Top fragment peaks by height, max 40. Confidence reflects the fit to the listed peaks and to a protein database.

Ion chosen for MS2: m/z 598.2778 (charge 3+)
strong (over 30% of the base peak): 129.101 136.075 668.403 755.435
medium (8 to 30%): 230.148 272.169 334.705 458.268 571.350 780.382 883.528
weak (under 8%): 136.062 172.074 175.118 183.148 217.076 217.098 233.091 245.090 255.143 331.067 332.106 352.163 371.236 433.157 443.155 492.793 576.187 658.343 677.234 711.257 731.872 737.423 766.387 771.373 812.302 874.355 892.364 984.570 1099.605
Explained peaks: imm Y 136.075; y(6) 668.403; y(7) 755.435; y(4) 458.268; y(2) 272.169; y(5) 571.350; y(6) 2+ 334.705; y(8) 883.528; int. TK 230.148; y(12) 2+ 658.343; y(14)-H3PO4 2+ 766.387; y(9) 984.570; y(1) 175.118; y(2)-NH3 255.143; y(7)-H2O 737.423; int. SED 332.106; y(10) 1099.605; b(6)-H3PO4 711.257; y(3) 371.236; b(2)-H3PO4 233.091; y(9) 2+ 492.793; y(13) 2+ 731.872; b(2) 331.067; b(7)-H3PO4 812.302
Interpretation: YS[Phospho]FSEDTKSPLSVPR (confident, 99%)
Chemical formula: C76H118N19O29P
Monoisotopic mass: 1791.8080 Da
Precursor error: +2.0 ppm
Intensity explained: 76%
Bonds covered: 12 of 14
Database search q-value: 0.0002
Observed mass: 1791.812 Da
Order taken from the database: Y1-S2, S4-E5

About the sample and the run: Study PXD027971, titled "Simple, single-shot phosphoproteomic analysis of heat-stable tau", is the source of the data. Species in the dataset: Macaca mulatta and Rattus norvegicus. The sample: material: dorsolateral prefrontal cortex; time: 25.3 years of age; age group: aged; extract: heat-stable fraction, TiO2 phosphopeptide enrichment. Digested with trypsin. Spectra were acquired on Q Exactive.